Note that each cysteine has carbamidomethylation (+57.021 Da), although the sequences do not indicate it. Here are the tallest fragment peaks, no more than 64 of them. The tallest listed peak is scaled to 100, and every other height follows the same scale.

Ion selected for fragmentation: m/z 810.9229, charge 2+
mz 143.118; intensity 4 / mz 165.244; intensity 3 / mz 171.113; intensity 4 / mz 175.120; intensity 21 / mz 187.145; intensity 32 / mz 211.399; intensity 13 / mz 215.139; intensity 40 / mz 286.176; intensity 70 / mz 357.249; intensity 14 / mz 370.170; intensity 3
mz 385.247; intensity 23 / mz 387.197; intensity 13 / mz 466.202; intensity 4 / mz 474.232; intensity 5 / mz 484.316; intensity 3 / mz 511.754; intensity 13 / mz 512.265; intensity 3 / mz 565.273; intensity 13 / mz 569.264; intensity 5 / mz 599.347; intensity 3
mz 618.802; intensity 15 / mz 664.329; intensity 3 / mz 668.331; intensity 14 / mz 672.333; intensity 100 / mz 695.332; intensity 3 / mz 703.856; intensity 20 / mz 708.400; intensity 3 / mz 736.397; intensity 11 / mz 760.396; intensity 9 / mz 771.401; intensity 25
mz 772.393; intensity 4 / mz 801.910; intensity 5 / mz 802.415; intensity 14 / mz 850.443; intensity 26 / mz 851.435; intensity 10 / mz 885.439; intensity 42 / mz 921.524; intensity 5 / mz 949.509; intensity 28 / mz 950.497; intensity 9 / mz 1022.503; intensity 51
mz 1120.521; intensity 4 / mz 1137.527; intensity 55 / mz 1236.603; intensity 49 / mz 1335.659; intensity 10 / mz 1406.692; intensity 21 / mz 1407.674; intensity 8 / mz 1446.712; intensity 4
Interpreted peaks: 175.120: y1 +R | 387.197: y3 +PD | 474.232: y4 +S | 672.333: y6 +PT | 771.401: y7 +V | 885.439: y8 +N | 1022.503: y9 +H | 511.754: y9^2 | 1137.527: y10 +D | 569.264: y10^2 | 1236.603: y11 +V | 618.802: y11^2 | 1335.659: y12 +V | 668.331: y12^2 | 1406.692: y13 +A | 703.856: y13^2 | 760.396: y14^2 +L | 215.139: b2 +TL | 286.176: b3 +A | 385.247: b4 +V | 484.316: b5 +V | 599.347: b6 +D | 736.397: b7 +H | 850.443: b8 +N | 949.509: b9 +V | 1446.712: b14 | 370.170: y3-NH3 | 1120.521: y10-NH3 | 695.332: y13-NH3^2 | 187.145: a2 | 357.249: a4 | 708.400: a7 | 801.910: precursor-H2O^2 | 802.415: precursor-NH3^2 | 143.118: AV-CO internal | 171.113: AV internal | 466.202: VDHN internal
Putative peptide: TLAVVDHNVPTSPDR
Match probability: 99%
Mods: none | Elemental formula: C69H113N21O24 | Calculated mass: 1619.8267 Da | Matched intensity: 91% | Bonds covered: 12 of 14 | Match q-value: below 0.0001 | From protein: 3-isopropylmalate dehydratase large subunit (leuC, Q57AZ0) | Stretches of unproven order: P10-T11, P13-D14

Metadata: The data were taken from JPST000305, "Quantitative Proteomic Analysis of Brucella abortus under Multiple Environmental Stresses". The sample is from Brucella abortus. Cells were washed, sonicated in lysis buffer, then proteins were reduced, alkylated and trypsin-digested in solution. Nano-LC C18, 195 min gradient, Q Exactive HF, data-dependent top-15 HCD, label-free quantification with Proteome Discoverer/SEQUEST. Experimental condition: strain: 104-M; material: cells. The proteins underwent trypsin digestion.